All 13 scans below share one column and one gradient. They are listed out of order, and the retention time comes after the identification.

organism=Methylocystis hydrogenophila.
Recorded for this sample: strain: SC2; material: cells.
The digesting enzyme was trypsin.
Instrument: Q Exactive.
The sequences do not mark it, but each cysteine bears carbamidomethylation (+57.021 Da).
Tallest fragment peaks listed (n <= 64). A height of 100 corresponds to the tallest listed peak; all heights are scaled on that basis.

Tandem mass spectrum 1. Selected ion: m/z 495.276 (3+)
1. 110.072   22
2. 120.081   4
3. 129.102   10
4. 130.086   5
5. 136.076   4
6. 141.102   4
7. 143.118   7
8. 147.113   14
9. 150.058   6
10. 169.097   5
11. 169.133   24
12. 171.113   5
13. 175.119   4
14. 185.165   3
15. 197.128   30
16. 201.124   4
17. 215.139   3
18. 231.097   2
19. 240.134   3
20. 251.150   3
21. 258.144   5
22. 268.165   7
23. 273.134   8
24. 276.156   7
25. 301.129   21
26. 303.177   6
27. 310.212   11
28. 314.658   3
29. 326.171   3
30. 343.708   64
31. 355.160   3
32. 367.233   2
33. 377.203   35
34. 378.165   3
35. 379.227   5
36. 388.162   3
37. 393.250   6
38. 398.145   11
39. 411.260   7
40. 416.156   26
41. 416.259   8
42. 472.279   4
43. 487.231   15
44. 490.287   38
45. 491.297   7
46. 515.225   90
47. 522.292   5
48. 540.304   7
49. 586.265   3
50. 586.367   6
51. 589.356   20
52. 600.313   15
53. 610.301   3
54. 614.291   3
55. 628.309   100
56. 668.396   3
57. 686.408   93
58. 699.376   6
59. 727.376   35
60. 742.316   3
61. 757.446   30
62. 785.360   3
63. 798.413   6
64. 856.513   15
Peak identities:
147.113 → y1
276.156 → y2
377.203 → y3
490.287 → y4
589.356 → y5
686.408 → y6
343.708 → y6++
757.446 → y7
379.227 → y7++
856.513 → y8
301.129 → b2
416.156 → b3
515.225 → b4
628.309 → b5
314.658 → b5++
727.376 → b6
798.413 → b7
129.102 → y1-H2O
130.086 → y1-NH3
258.144 → y2-H2O
472.279 → y4-H2O
668.396 → y6-H2O
398.145 → b3-H2O
610.301 → b5-H2O
273.134 → a2
388.162 → a3
487.231 → a4
600.313 → a5
141.102 → AP-CO internal
143.118 → VA-CO internal
169.097 → AP internal
169.133 → PV-CO internal
171.113 → VA internal
197.128 → PV internal
215.139 → IT internal
231.097 → TE internal
268.165 → VAP internal
310.212 → PVI internal
367.233 → VAPV internal
378.165 → YDV internal
411.260 → PVIT internal
540.304 → PVITE internal
110.072 → imm(H)
136.076 → imm(Y)
What it could be:
1. HYDVIVAPVITEK: 0.99
RT: 64.8 min

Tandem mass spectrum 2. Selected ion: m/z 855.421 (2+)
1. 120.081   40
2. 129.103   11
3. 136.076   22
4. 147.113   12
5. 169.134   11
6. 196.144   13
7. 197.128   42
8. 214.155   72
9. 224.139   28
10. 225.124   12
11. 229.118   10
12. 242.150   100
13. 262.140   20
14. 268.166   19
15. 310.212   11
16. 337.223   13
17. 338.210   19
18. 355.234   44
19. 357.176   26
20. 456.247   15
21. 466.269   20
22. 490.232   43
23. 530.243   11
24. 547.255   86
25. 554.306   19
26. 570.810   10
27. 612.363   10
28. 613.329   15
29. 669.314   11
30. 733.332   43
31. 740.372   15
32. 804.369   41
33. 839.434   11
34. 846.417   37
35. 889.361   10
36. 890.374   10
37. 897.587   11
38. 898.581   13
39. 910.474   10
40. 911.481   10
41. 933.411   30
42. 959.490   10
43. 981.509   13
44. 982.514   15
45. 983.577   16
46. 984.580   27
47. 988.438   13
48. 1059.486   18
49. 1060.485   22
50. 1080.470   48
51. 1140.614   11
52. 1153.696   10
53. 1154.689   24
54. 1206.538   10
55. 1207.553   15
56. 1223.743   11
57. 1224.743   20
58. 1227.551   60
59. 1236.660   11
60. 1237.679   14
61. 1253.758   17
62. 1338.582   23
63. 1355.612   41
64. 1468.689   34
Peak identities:
147.113 → y1
262.140 → y2
490.232 → y4
547.255 → y5
733.332 → y6
804.369 → y7
933.411 → y8
1080.470 → y9
1227.551 → y10
1355.612 → y11
1468.689 → y12
242.150 → b2
355.234 → b3
129.103 → y1-H2O
1338.582 → y11-NH3
224.139 → b2-H2O
225.124 → b2-NH3
337.223 → b3-H2O
338.210 → b3-NH3
466.269 → b4-NH3
613.329 → b5-NH3
959.490 → b8-H2O
214.155 → a2
846.417 → parent-H2O++
120.081 → imm(F)
What it could be:
1. QLIQFFEAWGPMDK: 0.99
RT: 112.3 min

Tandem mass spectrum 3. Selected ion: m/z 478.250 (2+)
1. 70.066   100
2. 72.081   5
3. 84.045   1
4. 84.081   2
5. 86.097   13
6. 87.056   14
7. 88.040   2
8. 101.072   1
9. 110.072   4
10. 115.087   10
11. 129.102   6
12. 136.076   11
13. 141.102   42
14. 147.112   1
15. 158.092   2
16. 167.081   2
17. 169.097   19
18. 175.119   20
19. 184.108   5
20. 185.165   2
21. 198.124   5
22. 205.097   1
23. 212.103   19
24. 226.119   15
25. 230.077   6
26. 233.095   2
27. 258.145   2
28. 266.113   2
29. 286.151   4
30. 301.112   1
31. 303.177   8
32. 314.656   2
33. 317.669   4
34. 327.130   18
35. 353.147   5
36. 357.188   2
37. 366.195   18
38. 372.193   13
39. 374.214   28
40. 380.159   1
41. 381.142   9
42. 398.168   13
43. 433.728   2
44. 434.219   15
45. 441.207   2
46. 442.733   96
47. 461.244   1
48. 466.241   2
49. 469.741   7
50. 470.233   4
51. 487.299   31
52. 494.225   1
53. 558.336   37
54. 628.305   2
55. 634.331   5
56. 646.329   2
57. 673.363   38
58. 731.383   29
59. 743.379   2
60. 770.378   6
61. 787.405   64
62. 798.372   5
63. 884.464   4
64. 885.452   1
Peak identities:
175.119 → y1
303.177 → y2
374.214 → y3
487.299 → y4
558.336 → y5
673.363 → y6
787.405 → y7
884.464 → y8
442.733 → y8++
169.097 → b2
398.168 → b4
158.092 → y1-NH3
286.151 → y2-NH3
357.188 → y3-NH3
770.378 → y7-NH3
433.728 → y8-H2O++
434.219 → y8-NH3++
266.113 → b3-NH3
380.159 → b4-H2O
381.142 → b4-NH3
141.102 → a2
469.741 → parent-NH3++
184.108 → PN-CO internal
212.103 → PN internal
230.077 → ND internal
301.112 → NDA internal
327.130 → PND internal
70.066 → imm(P)
84.045 → imm(Q-NH3)
86.097 → imm(L/I)
87.056 → imm(N)
88.040 → imm(D)
101.072 → imm(Q)
What it could be:
1. APNDALAQR: 0.99
RT: 20.3 min

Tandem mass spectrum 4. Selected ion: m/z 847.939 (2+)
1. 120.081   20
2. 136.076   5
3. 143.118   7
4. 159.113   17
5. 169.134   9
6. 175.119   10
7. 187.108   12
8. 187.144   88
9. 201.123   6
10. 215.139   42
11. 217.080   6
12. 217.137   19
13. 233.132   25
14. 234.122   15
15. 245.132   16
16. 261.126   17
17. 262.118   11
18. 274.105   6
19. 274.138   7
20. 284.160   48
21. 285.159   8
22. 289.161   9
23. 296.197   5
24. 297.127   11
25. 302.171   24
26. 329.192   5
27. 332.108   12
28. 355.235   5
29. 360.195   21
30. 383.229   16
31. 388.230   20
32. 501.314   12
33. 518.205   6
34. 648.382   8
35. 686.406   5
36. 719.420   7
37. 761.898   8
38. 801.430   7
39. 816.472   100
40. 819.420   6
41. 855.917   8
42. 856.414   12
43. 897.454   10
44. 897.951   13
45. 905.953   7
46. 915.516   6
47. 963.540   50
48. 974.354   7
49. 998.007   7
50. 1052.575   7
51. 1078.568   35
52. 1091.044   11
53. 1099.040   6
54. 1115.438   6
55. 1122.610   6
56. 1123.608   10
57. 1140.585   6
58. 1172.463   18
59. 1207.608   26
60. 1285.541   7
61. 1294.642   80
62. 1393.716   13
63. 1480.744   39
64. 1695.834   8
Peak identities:
175.119 → y1
289.161 → y2
388.230 → y3
501.314 → y4
648.382 → y5
719.420 → y6
816.472 → y7
963.540 → y8
1078.568 → y9
1207.608 → y10
1294.642 → y11
1393.716 → y12
1480.744 → y13
215.139 → b2
302.171 → b3
284.160 → b3-H2O
383.229 → b4-H2O
187.144 → a2
159.113 → SV-CO internal
187.108 → SV internal
201.123 → IS internal
217.080 → SE internal
274.138 → SVS internal
332.108 → SED internal
120.081 → imm(F)
What it could be:
1. TISVSEDFPAFIVNR: 0.99
Probable second peptide in the scan: M[+15.9949]LVGESLVGDGNEVAHIDLIMGPR (3+), giving b2 261.126, y3 329.192, b3 360.195, y6 686.406, y7 801.430, y10 1122.610
RT: 96.1 min

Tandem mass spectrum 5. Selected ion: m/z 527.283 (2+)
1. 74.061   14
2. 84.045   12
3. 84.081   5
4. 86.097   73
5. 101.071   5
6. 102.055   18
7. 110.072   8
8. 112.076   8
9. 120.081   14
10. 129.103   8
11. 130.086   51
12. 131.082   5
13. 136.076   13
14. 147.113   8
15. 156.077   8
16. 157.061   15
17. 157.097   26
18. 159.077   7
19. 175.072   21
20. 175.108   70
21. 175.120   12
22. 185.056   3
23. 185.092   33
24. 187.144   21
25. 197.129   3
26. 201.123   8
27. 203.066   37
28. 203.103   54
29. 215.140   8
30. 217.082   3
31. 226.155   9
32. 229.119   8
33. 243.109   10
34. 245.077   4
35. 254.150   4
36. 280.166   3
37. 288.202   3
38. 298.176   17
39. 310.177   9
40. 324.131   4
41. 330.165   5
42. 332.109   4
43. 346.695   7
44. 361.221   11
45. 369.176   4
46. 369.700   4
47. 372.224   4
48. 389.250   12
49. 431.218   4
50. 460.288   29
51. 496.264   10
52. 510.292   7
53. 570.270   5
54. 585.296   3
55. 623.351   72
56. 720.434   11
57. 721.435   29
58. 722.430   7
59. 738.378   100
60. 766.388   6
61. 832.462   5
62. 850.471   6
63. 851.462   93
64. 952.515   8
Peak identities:
175.120 → y1
288.202 → y2
389.250 → y3
460.288 → y4
623.351 → y5
738.378 → y6
851.462 → y7
952.515 → y8
203.103 → b2
431.218 → b4
372.224 → y3-NH3
185.092 → b2-H2O
298.176 → b3-H2O
74.061 → a1
175.108 → a2
187.144 → TL-CO internal
197.129 → TL-H2O internal
201.123 → LD-CO internal
215.140 → TL internal
229.119 → LD internal
330.165 → TLD internal
86.097 → imm(L/I)
136.076 → imm(Y)
What it could be:
1. TTLDYATIR: 0.99
RT: 48.8 min

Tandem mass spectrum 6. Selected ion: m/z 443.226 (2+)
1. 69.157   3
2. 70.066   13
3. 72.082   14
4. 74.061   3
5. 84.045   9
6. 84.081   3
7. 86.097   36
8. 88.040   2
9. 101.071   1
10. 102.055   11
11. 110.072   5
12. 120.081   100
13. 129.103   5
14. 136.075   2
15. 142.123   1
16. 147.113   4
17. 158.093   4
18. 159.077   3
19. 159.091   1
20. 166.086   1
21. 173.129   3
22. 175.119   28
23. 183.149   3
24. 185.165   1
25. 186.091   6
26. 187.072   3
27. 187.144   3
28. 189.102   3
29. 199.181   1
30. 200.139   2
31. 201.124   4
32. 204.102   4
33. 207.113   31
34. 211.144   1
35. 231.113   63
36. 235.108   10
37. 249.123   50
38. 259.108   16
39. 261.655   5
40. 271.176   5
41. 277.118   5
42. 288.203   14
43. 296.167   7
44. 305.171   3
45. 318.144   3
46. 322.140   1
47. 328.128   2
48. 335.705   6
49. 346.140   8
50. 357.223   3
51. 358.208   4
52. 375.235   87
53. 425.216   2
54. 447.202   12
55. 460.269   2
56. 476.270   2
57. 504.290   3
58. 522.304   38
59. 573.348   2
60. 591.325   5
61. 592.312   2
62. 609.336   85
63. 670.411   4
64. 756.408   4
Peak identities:
175.119 → y1
288.203 → y2
375.235 → y3
522.304 → y4
261.655 → y4++
609.336 → y5
305.171 → y5++
756.408 → y6
277.118 → b2
158.093 → y1-NH3
271.176 → y2-NH3
357.223 → y3-H2O
358.208 → y3-NH3
504.290 → y4-H2O
591.325 → y5-H2O
592.312 → y5-NH3
296.167 → y5-H2O++
259.108 → b2-H2O
346.140 → b3-H2O
102.055 → a1
249.123 → a2
173.129 → SL-CO internal
201.124 → SL internal
207.113 → FS-CO internal
235.108 → FS internal
322.140 → SFS internal
84.045 → imm(E-H2O)
86.097 → imm(L/I)
120.081 → imm(F)
What it could be:
1. EFSFSLR: 0.99
RT: 69.3 min

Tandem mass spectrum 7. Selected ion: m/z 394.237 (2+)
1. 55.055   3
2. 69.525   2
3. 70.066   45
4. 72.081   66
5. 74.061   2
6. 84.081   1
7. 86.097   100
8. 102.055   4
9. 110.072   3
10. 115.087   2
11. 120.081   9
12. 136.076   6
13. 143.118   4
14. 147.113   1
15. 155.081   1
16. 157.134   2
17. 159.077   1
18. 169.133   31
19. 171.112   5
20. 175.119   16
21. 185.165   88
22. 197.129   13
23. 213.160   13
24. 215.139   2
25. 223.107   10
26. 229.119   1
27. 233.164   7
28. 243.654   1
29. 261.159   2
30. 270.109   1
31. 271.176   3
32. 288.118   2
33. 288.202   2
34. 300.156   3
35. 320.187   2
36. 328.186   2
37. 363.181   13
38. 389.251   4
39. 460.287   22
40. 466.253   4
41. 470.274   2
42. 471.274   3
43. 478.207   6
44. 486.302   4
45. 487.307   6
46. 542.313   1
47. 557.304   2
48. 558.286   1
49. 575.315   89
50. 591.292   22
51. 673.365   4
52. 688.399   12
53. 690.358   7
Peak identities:
175.119 → y1
288.202 → y2
389.251 → y3
460.287 → y4
575.315 → y5
688.399 → y6
213.160 → b2
328.186 → b3
271.176 → y2-NH3
557.304 → y5-H2O
558.286 → y5-NH3
185.165 → a2
197.129 → TL-H2O internal
215.139 → TL internal
229.119 → ID internal
270.109 → DAT-H2O internal
288.118 → DAT internal
300.156 → IDA internal
72.081 → imm(V)
74.061 → imm(T)
86.097 → imm(L/I)
What it could be:
1. VIDATLR: 0.99
RT: 33.8 min

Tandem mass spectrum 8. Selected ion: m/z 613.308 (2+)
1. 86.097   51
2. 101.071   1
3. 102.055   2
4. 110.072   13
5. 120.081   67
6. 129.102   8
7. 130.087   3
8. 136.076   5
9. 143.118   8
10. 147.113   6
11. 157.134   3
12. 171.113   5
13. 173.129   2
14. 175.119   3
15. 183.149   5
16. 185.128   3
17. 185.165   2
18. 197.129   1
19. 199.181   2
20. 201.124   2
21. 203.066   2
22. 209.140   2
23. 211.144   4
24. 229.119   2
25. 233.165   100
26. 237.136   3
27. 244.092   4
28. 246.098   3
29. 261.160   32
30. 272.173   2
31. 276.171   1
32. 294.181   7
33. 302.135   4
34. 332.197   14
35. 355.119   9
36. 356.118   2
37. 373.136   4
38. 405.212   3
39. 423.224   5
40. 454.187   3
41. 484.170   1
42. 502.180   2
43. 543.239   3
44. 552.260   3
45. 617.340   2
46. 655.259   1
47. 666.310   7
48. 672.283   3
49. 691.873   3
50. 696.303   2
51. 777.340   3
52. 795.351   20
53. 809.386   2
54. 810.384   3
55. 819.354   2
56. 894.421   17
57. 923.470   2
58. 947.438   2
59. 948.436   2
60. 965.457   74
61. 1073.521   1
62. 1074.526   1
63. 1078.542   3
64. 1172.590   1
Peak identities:
147.113 → y1
294.181 → y2
423.224 → y3
666.310 → y5
795.351 → y6
894.421 → y7
965.457 → y8
1078.542 → y9
261.160 → b2
332.197 → b3
129.102 → y1-H2O
130.087 → y1-NH3
276.171 → y2-H2O
405.212 → y3-H2O
777.340 → y6-H2O
947.438 → y8-H2O
948.436 → y8-NH3
233.165 → a2
143.118 → AV-CO internal
157.134 → IA-CO internal
171.113 → AV internal
185.128 → IA internal
201.124 → VE-CO internal
229.119 → VE internal
244.092 → EN internal
373.136 → ENE internal
502.180 → ENEE internal
86.097 → imm(L/I)
102.055 → imm(E)
120.081 → imm(F)
What it could be:
1. FIAVENEEFK: 0.99
RT: 58.5 min

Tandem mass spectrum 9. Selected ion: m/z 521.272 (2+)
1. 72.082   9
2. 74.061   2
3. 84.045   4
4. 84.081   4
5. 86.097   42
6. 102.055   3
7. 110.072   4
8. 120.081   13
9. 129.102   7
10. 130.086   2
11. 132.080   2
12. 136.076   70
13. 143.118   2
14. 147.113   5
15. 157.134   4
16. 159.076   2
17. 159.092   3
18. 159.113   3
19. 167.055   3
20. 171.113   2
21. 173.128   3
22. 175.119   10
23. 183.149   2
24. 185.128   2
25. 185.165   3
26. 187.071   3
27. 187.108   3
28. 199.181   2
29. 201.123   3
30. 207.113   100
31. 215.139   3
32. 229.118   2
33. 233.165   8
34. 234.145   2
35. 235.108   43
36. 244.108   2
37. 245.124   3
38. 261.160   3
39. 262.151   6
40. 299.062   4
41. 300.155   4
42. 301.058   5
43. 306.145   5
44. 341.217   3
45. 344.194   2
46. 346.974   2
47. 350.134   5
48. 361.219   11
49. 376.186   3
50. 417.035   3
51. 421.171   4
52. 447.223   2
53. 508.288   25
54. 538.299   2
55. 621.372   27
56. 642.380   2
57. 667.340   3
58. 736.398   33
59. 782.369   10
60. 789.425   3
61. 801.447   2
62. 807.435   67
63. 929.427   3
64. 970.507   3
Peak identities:
175.119 → y1
262.151 → y2
361.219 → y3
508.288 → y4
621.372 → y5
736.398 → y6
807.435 → y7
970.507 → y8
235.108 → b2
306.145 → b3
421.171 → b4
245.124 → y2-NH3
344.194 → y3-NH3
789.425 → y7-H2O
207.113 → a2
159.076 → AD-CO internal
159.113 → VS-CO internal
187.071 → AD internal
187.108 → VS internal
201.123 → DL-CO internal
229.118 → DL internal
300.155 → ADL internal
350.134 → YAD internal
447.223 → ADLF internal
72.082 → imm(V)
86.097 → imm(L/I)
120.081 → imm(F)
136.076 → imm(Y)
What it could be:
1. AYADLFVSR: 0.99
Probable second peptide in the scan: LFDELSYR (2+), giving b2 261.160, b3 376.186, y4 538.299, y5 667.340, y6 782.369
RT: 63.2 min

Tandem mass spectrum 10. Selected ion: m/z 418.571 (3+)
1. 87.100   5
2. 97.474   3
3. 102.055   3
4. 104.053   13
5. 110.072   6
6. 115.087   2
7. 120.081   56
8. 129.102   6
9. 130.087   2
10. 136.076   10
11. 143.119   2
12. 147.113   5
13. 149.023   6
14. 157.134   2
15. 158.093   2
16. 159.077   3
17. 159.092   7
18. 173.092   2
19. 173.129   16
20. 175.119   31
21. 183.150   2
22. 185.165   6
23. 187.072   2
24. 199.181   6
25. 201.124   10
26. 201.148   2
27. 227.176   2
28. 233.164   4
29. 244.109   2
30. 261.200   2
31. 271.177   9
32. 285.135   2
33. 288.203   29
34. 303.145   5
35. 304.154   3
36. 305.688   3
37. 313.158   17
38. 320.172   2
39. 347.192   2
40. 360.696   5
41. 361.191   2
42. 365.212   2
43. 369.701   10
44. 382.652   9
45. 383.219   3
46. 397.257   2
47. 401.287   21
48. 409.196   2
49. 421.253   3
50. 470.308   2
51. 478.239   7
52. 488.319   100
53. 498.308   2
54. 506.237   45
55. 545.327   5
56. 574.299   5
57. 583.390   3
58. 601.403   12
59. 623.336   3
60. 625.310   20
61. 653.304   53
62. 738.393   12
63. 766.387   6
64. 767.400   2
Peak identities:
175.119 → y1
288.203 → y2
401.287 → y3
201.148 → y3++
488.319 → y4
601.403 → y5
320.172 → b2
506.237 → b4
653.304 → b5
766.387 → b6
158.093 → y1-NH3
271.177 → y2-NH3
470.308 → y4-H2O
583.390 → y5-H2O
303.145 → b2-NH3
478.239 → a4
625.310 → a5
738.393 → a6
159.077 → GE-CO internal
173.129 → LS-CO internal
187.072 → GE internal
199.181 → LI-CO internal
201.124 → LS internal
227.176 → LI internal
102.055 → imm(E)
120.081 → imm(F)
136.076 → imm(Y)
What it could be:
1. YRGEFLSLIR: 0.99
RT: 72.5 min

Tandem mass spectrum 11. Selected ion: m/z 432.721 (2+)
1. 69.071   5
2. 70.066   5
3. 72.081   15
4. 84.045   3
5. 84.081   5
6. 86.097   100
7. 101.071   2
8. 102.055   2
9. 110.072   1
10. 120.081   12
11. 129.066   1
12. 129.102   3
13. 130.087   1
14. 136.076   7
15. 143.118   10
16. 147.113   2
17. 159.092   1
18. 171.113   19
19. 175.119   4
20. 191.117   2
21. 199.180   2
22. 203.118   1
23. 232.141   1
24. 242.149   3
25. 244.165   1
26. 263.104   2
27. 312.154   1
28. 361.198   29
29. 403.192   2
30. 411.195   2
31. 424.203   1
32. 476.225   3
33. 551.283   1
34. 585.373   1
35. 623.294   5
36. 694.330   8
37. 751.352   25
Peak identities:
175.119 → y1
361.198 → y2
476.225 → y3
623.294 → y4
312.154 → y4++
694.330 → y5
751.352 → y6
171.113 → b2
242.149 → b3
143.118 → a2
424.203 → parent-NH3++
101.071 → GA-CO internal
129.066 → GA internal
263.104 → FD internal
86.097 → imm(L/I)
120.081 → imm(F)
159.092 → imm(W)
What it could be:
1. IGAFDWR: 0.99
RT: 65.4 min

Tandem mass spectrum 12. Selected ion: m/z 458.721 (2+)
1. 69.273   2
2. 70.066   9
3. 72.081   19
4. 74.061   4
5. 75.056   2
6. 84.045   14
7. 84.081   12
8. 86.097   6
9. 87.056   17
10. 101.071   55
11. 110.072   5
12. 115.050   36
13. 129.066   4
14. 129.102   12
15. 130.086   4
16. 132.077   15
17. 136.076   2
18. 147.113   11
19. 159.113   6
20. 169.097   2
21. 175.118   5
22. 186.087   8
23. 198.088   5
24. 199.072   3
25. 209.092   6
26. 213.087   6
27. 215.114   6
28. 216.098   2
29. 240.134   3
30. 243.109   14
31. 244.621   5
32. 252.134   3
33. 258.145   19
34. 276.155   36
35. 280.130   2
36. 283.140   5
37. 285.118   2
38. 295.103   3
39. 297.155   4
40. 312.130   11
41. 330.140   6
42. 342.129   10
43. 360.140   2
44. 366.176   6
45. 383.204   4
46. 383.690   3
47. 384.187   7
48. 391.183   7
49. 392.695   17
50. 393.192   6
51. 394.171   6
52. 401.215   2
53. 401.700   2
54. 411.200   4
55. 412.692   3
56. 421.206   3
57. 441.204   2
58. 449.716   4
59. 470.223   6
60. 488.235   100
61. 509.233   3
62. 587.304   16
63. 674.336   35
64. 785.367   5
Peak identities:
147.113 → y1
276.155 → y2
391.183 → y3
488.235 → y4
244.621 → y4++
587.304 → y5
674.336 → y6
401.700 → y7++
115.050 → b2
243.109 → b3
330.140 → b4
129.102 → y1-H2O
130.086 → y1-NH3
258.145 → y2-H2O
470.223 → y4-H2O
785.367 → y7-NH3
392.695 → y7-H2O++
393.192 → y7-NH3++
421.206 → y8-H2O++
312.130 → b4-H2O
411.200 → b5-H2O
509.233 → b6-NH3
87.056 → a2
215.114 → a3
449.716 → parent-H2O++
186.087 → GQ internal
198.088 → QS-H2O internal
213.087 → PD internal
216.098 → QS internal
342.129 → PDE internal
70.066 → imm(P)
72.081 → imm(V)
84.045 → imm(E-H2O)
84.081 → imm(K-NH3)
101.071 → imm(Q)
What it could be:
1. GGQSVPDEK: 0.99
RT: 11.7 min

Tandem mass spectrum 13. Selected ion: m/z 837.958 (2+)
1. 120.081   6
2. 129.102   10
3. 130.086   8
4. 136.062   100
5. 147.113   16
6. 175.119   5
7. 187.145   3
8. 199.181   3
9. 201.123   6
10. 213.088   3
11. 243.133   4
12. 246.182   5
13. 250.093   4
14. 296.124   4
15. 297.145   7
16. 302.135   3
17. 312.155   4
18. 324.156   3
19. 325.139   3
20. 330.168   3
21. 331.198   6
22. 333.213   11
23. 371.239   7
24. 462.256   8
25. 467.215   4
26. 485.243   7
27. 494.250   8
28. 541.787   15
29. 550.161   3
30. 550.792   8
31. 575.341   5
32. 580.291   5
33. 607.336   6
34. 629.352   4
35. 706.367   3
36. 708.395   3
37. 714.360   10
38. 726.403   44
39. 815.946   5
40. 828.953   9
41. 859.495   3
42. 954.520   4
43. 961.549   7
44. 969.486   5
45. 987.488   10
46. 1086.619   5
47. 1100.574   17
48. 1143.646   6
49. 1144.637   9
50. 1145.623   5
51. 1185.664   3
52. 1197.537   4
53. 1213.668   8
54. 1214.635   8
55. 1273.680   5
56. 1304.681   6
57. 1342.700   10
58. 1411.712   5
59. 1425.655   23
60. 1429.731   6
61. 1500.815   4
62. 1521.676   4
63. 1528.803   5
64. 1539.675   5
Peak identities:
147.113 → y1
246.182 → y2
333.213 → y3
462.256 → y4
575.341 → y5
961.549 → y9
1304.681 → y12
371.239 → b3
714.360 → b6
987.488 → b9
494.250 → b9++
1100.574 → b10
550.792 → b10++
1213.668 → b11
607.336 → b11++
1342.700 → b12
1429.731 → b13
1528.803 → b14
129.102 → y1-H2O
130.086 → y1-NH3
969.486 → b9-H2O
485.243 → b9-H2O++
541.787 → b10-H2O++
1411.712 → b13-H2O
706.367 → b13-H2O++
187.145 → a2
1185.664 → a11
1500.815 → a14
828.953 → parent-H2O++
312.155 → IES-H2O internal
330.168 → IES internal
What it could be:
1. TLRPMDTATIIESVK: 0.99
RT: 73.0 min